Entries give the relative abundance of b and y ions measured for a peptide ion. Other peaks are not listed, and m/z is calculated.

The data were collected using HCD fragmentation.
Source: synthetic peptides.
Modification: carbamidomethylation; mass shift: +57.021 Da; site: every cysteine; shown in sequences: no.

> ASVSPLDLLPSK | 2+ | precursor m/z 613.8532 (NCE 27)
- 147.113;17 "y1+"
- 159.076;105 "b2+"
- 234.145;26 "y2+"
- 258.145;113 "b3+"
- 331.198;397 "y3+"
- 345.177;268 "b4+"
- 393.242;3 "y7++"
- 441.768;587 "y8++"
- 444.282;76 "y4+"
- 485.284;306 "y9++"
- 534.819;41 "y10++"
- 555.314;11 "b6+"
- 557.366;58 "y5+"
- 578.335;13 "y11++"
- 670.341;6 "b7+"
- 672.393;80 "y6+"
- 783.425;16 "b8+"
- 785.477;68 "y7+"
- 882.529;999 "y8+"
- 896.509;30 "b9+"
- 969.562;720 "y9+"
- 1068.630;132 "y10+"
- 1155.662;13 "y11+"

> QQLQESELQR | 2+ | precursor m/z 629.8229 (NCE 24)
- 175.119;185 "y1+"
- 257.124;328 "b2+"
- 303.178;219 "y2+"
- 370.208;266 "b3+"
- 416.262;226 "y3+"
- 445.222;167 "y7++"
- 498.267;36 "b4+"
- 501.764;321 "y8++"
- 545.304;213 "y4+"
- 565.794;49 "y9++"
- 627.310;37 "b5+"
- 632.336;822 "y5+"
- 761.379;999 "y6+"
- 889.437;701 "y7+"
- 1002.521;659 "y8+"
- 1084.527;15 "b9+"
- 1130.580;10 "y9+"

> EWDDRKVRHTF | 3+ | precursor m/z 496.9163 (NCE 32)
- 166.086;750 "y1+"
- 267.134;215 "y2+"
- 472.283;345 "y7++"
- 529.796;478 "y8++"
- 560.294;82 "y4+"
- 587.310;999 "y9++"
- 611.807;135 "b9++"
- 662.331;793 "b10++"
- 680.349;516 "y10++"

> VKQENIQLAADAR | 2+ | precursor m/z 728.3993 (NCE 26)
- 175.119;331 "y1+"
- 228.171;478 "b2+"
- 246.156;572 "y2+"
- 356.229;339 "b3+"
- 361.183;251 "y3+"
- 432.220;257 "y4+"
- 485.272;83 "b4+"
- 503.257;406 "y5+"
- 614.818;395 "y11++"
- 616.341;415 "y6+"
- 678.865;853 "y12++"
- 712.399;290 "b6+"
- 744.400;999 "y7+"
- 840.457;104 "b7+"
- 857.484;238 "y8+"
- 953.541;229 "b8+"
- 971.527;573 "y9+"
- 1024.579;72 "b9+"
- 1095.616;68 "b10+"
- 1100.569;785 "y10+"
- 1210.643;318 "b11+"
- 1228.628;944 "y11+"

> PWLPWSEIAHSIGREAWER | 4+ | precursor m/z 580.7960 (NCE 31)
- 175.119;53 "y1+"
- 284.139;600 "b2+"
- 397.223;167 "b3+"
- 414.211;79 "y10+++"
- 437.890;46 "y11+++"
- 475.585;32 "y12+++"
- 494.276;23 "b4+"
- 508.767;19 "y8++"
- 547.609;38 "y14+++"
- 552.283;114 "y9++"
- 609.636;70 "y15+++"
- 620.813;176 "y10++"
- 641.987;999 "y16+++"
- 656.331;253 "y11++"
- 679.682;274 "y17+++"
- 680.355;175 "b5+"
- 712.873;148 "y12++"
- 777.395;120 "y13++"
- 820.911;420 "y14++"
- 896.430;52 "b7+"
- 913.950;227 "y15++"
- 962.477;150 "y16++"

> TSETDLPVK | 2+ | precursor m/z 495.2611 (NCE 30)
- 147.113;448 "y1+"
- 189.087;618 "b2+"
- 246.181;83 "y2+"
- 318.130;34 "b3+"
- 343.234;839 "y3+"
- 456.318;279 "y4+"
- 571.345;186 "y5+"
- 672.393;746 "y6+"
- 801.435;999 "y7+"
- 888.467;448 "y8+"

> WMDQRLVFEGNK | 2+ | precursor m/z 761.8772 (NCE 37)
- 147.113;967 "y1+"
- 261.156;531 "y2+"
- 318.127;108 "b2+"
- 318.177;999 "y3+"
- 433.154;109 "b3+"
- 447.220;388 "y4+"
- 465.237;37 "b7++"
- 545.804;283 "y9++"
- 561.213;52 "b4+"
- 594.288;451 "y5+"
- 668.838;57 "y11++"
- 693.357;123 "y6+"
- 717.314;657 "b5+"
- 806.441;98 "y7+"
- 830.398;442 "b6+"
- 929.466;628 "b7+"
- 1076.535;421 "b8+"
- 1090.600;410 "y9+"
- 1205.577;762 "b9+"
- 1262.599;317 "b10+"
- 1336.668;191 "y11+"
- 1376.642;231 "b11+"

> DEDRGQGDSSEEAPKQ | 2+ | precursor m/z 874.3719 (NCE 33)
- 147.076;114 "y1+"
- 245.077;19 "b2+"
- 275.171;203 "y2+"
- 360.104;9 "b3+"
- 372.224;999 "y3+"
- 437.170;6 "b8++"
- 443.261;185 "y4+"
- 480.686;15 "b9++"
- 516.205;53 "b4+"
- 524.202;9 "b10++"
- 572.304;46 "y5+"
- 573.226;18 "b5+"
- 588.724;35 "b11++"
- 653.245;56 "b12++"
- 688.763;13 "b13++"
- 694.824;70 "y13++"
- 701.285;51 "b6+"
- 737.290;11 "b14++"
- 752.337;69 "y14++"
- 758.306;32 "b7+"
- 788.378;14 "y7+"
- 801.337;19 "b15++"
- 816.858;81 "y15++"
- 873.333;251 "b8+"
- 875.411;68 "y8+"
- 960.365;30 "b9+"
- 990.437;6 "y9+"
- 1047.397;47 "b10+"
- 1176.440;87 "b11+"
- 1232.539;12 "y12+"
- 1305.483;220 "b12+"
- 1376.520;324 "b13+"

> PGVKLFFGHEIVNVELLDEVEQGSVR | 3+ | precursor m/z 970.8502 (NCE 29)
- 155.081;281 "b2+"
- 175.119;582 "y1+"
- 254.150;281 "b3+"
- 418.241;277 "y4+"
- 546.299;273 "y5+"
- 556.798;859 "b10++"
- 613.340;635 "b11++"
- 662.874;434 "b12++"
- 675.342;580 "y6+"
- 719.896;957 "b13++"
- 769.430;595 "b14++"
- 774.410;328 "y7+"
- 833.951;999 "b15++"
- 890.493;666 "b16++"
- 903.453;715 "y8+"
- 947.035;250 "b17++"
- 1018.480;968 "y9+"
- 1131.564;805 "y10+"
- 1244.648;459 "y11+"
- 1373.691;453 "y12+"

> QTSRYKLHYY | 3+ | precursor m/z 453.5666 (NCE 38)
- 182.081;999 "y1+"
- 345.145;383 "y2+"
- 482.203;110 "y3+"
- 507.778;145 "b8++"
- 565.293;73 "y8++"
- 636.310;495 "b5+"
- 723.382;80 "y5+"
- 764.405;82 "b6+"
- 877.489;164 "b7+"